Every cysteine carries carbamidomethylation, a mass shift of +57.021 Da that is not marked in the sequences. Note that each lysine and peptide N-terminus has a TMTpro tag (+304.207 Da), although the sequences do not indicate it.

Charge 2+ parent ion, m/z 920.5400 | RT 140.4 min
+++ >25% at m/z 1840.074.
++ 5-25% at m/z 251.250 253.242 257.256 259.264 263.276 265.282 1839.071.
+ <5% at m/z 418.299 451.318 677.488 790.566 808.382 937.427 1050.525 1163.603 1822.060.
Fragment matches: 418.299 b_1; 451.318 y_1; 677.488 y_3; 790.566 y_4; 808.382 b_4; 937.427 b_5; 1050.525 b_6; 1163.603 b_7; 1840.074 parent
Assignment: ICDDELILIK
Match confidence: 0.90
Elemental formula: C70[13C]14H144N14[15N]4O24S | Error: -1.0 ppm | Matched intensity: 48% | Protein's organism: Cricetulus griseus | Residues whose order the peaks leave open: C2-D4

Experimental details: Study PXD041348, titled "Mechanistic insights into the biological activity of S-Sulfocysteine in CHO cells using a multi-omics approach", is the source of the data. Derived from Cricetulus griseus. Proteolytic enzyme: trypsin. Instrument = timsTOF Pro.